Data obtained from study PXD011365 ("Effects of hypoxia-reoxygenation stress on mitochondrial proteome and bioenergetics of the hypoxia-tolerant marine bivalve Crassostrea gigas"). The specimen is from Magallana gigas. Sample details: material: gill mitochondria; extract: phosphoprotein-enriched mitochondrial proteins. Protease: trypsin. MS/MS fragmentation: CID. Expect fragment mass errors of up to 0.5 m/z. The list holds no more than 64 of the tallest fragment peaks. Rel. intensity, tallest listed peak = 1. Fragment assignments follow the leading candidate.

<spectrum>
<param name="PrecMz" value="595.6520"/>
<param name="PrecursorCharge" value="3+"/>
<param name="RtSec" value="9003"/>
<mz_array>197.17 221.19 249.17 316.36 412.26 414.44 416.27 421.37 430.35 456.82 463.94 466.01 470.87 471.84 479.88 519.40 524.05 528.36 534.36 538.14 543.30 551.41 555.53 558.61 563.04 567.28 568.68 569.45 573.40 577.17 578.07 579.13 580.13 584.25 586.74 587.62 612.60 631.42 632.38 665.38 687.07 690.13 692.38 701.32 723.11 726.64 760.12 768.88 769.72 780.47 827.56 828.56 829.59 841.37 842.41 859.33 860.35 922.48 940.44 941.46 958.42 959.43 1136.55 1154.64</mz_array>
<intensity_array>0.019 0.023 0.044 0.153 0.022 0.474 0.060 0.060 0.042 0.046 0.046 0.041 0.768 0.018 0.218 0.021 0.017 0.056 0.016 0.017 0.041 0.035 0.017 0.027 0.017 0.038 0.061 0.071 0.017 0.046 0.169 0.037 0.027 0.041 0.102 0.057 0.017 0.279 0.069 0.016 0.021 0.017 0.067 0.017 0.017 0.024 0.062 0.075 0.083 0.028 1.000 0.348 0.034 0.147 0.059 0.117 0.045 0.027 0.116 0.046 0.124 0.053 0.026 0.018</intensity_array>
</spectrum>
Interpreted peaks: 221.19 is a(2), 249.17 is b(2), 316.36 is y(5)++, 412.26 is b(3), 414.44 is y(7)++, 430.35 is b(8)++, 463.94 is y(8)++, 470.87 is b(9)-H2O++, 479.88 is b(9)++, 519.40 is b(10)-H2O++, 528.36 is b(10)++, 534.36 is y(4), 543.30 is b(4), 578.07 is b(11)++, 631.42 is y(5), 632.38 is y(5) iso1, 701.32 is b(6), 768.88 is y(14)++, 827.56 is y(7), 828.56 is y(7) iso1, 841.37 is b(8)-H2O, 859.33 is b(8), 860.35 is b(8) iso1, 940.44 is b(9)-H2O, 941.46 is b(9)-H2O iso1, 958.42 is b(9), 959.43 is b(9) iso1, 1136.55 is b(11)-H2O, 1154.64 is b(11)
Peptide candidates:
1. TFYMSAGTVPVPIVFR: 99%
Molecular formula: C85H129N19O21S
Calculated monoisotopic mass: 1783.9331 Da
Mass error: +0.6 ppm
Bonds covered: 9 of 15
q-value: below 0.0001
Observed mass: 1783.934 Da
Order not fixed by the main ion series: T1-F2, S5-A6, G7-T8, I13-R16